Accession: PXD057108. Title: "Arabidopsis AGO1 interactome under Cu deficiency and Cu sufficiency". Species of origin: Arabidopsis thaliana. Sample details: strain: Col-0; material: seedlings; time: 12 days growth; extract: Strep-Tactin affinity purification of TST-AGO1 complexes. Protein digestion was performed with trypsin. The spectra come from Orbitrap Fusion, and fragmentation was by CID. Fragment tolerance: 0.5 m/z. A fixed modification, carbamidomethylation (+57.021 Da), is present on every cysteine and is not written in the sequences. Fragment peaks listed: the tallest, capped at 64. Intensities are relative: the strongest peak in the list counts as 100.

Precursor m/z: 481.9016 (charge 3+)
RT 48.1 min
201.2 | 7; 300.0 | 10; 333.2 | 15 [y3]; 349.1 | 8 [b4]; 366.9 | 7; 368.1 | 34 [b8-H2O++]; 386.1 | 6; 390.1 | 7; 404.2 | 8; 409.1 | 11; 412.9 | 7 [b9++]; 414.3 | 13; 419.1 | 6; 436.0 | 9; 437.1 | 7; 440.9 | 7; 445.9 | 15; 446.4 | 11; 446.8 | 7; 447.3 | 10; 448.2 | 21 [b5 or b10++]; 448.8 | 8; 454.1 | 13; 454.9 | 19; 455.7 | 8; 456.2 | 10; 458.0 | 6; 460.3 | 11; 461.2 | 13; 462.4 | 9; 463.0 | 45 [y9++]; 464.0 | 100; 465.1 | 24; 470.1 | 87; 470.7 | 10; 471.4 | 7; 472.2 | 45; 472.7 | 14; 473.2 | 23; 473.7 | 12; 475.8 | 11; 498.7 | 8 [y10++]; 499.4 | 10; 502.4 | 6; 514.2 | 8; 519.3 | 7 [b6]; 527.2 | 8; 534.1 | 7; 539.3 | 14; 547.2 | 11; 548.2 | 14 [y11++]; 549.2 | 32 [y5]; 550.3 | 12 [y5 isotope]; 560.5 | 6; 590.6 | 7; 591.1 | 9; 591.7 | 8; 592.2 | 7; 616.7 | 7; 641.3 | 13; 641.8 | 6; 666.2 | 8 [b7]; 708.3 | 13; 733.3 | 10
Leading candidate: GSGFVAFSAASEASR - firm
Modified residues: none
Monoisotopic mass: 1442.6790 Da
Precursor mass error: +2.7 ppm
Neutral mass: 1442.683 Da